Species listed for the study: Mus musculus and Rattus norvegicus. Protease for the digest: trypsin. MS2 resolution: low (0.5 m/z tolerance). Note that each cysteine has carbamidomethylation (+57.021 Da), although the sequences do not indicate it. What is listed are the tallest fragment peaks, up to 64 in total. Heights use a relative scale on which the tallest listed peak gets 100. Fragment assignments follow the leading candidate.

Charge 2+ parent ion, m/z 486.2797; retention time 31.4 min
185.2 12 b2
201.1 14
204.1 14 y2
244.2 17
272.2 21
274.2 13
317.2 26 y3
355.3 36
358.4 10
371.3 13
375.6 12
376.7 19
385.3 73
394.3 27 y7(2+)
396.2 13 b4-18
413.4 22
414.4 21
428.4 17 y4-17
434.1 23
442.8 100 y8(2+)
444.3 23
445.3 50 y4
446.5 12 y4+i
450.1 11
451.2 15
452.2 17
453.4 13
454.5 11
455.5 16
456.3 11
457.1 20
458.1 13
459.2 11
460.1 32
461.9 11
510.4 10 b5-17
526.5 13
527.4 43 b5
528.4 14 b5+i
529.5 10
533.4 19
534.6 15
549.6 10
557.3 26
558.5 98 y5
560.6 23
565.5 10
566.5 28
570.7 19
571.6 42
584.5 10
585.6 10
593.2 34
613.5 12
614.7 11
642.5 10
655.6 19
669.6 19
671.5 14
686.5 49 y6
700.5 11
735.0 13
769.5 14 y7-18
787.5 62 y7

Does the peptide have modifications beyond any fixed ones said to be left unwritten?
No, none.

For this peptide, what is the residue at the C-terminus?
It is lysine (K).

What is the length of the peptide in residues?
The peptide has 9 residues.

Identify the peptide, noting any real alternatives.
SPTQLQLGK (0.99)